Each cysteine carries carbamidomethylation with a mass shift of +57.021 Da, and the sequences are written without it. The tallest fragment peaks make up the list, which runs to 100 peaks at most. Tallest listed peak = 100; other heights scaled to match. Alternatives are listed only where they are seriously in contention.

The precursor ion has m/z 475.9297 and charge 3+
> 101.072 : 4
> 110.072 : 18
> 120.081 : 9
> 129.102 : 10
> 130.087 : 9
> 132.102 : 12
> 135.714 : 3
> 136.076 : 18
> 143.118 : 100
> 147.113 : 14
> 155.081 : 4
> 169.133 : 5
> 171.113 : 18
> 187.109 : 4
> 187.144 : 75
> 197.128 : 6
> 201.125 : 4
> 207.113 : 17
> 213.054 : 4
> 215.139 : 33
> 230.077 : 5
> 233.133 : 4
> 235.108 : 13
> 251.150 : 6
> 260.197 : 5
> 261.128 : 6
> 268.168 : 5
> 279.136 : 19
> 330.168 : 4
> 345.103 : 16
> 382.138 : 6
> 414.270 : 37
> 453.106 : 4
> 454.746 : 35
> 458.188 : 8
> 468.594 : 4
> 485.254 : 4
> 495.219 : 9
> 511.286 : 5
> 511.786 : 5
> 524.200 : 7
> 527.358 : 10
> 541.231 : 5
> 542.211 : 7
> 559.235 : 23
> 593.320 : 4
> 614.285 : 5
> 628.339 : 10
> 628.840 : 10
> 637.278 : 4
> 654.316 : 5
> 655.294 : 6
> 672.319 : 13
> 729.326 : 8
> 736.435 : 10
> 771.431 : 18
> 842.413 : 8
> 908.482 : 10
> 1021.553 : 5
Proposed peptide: GLAYLHEDIPGLK, probability 99%
PTMs: none
Precursor error: +0.6 ppm
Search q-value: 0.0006
Order not shown by the fragments: G1-L2, A3-Y4, E7-D8, P10-G11
Fragment ions:
  147.113 y1
  260.197 y2
  414.270 y4
  527.358 y5
  771.431 y7
  908.482 y8
  454.746 y8^2
  1021.553 y9
  511.286 y9^2
  628.339 y11^2
  171.113 b2
  129.102 y1-H2O
  130.087 y1-NH3
  143.118 a2
  155.081 internal PG
  207.113 internal AY-CO
  235.108 internal AY
  251.150 internal LH
  268.168 internal IPG
  382.138 internal HED
  485.254 internal AYLH
  495.219 internal LHED
  110.072 imm. H
  136.076 imm. Y
  511.786 y9^2 M+1
  628.840 y11^2 M+1

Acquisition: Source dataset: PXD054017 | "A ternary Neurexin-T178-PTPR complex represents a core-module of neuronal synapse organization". The study's record names Mus musculus and Rattus norvegicus. Experimental condition: genotype: T178B knockdown (shRNA); treatment: affinity purification with anti-PTPRS; method: Q Exactive HF-X, HCD top25. The sample was digested using trypsin.